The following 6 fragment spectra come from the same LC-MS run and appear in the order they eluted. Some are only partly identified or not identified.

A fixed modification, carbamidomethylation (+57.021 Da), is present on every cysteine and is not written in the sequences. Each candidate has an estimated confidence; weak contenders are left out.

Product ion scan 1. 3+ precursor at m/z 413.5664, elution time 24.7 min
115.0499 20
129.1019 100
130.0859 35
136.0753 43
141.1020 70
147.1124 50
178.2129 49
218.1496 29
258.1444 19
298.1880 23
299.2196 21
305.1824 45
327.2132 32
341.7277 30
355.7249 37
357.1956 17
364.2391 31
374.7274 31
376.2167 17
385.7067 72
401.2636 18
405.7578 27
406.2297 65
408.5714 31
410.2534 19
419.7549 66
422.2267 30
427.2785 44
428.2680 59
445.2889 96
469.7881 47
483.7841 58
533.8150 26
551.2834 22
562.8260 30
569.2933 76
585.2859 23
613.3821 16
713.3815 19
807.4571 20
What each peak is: -
Putative peptide: unidentified

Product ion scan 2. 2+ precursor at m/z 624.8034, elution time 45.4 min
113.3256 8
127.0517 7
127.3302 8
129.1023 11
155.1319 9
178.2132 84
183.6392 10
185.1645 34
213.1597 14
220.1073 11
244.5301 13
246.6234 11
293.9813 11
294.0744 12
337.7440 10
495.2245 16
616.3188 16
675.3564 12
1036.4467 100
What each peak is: -
Putative peptide: no peptide assigned

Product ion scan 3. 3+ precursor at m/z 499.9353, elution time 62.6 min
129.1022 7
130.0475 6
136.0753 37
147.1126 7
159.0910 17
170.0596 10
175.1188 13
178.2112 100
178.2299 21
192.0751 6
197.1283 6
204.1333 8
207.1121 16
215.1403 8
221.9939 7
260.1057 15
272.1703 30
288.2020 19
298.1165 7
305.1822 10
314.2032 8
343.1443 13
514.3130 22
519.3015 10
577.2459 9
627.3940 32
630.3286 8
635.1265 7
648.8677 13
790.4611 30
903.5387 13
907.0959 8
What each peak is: 175.1188 y1; 272.1703 y2; 514.3130 y3; 627.3940 y4; 314.2032 y4++; 790.4611 y5; 903.5387 y6; 577.2459 b5-H2O; 207.1121 a2; 136.0753 Imm-Y
Putative peptide: AYCSILYLK(gg)PR
Match confidence: 0.95

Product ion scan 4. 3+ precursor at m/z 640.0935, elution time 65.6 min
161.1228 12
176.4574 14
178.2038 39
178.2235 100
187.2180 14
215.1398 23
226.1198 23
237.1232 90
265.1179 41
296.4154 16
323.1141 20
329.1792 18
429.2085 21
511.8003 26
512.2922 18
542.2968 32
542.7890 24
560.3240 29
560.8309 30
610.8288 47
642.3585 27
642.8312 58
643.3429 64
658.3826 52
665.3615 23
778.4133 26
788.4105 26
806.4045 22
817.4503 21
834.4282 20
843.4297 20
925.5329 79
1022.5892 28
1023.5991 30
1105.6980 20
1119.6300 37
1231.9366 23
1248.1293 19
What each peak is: -
Putative peptide: not identified

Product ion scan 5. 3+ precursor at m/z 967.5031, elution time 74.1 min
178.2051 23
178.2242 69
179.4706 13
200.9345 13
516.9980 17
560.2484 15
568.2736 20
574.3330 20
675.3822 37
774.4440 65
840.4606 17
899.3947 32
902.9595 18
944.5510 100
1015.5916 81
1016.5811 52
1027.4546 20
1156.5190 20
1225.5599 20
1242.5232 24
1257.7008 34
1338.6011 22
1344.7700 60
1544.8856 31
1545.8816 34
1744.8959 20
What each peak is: -
Putative peptide: unassigned

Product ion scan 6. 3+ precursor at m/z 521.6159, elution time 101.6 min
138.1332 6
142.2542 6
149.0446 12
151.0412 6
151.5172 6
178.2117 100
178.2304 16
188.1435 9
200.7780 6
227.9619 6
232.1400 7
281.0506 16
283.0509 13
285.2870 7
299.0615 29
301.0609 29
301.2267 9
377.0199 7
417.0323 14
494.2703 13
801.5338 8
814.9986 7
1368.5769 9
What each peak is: -
Putative peptide: unassigned

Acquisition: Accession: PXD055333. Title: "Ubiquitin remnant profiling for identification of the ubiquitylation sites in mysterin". Sample: Homo sapiens. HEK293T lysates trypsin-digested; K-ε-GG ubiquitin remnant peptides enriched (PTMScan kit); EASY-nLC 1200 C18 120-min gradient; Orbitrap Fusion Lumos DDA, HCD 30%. Experimental condition: strain: HEK293T; material: cells; genotype: mysterin RING finger mutant (H4014N) overexpression; extract: K-ε-GG ubiquitin remnant peptide enrichment. Protein cleavage by trypsin. MS instrument: Orbitrap Fusion Lumos | fragmentation: HCD.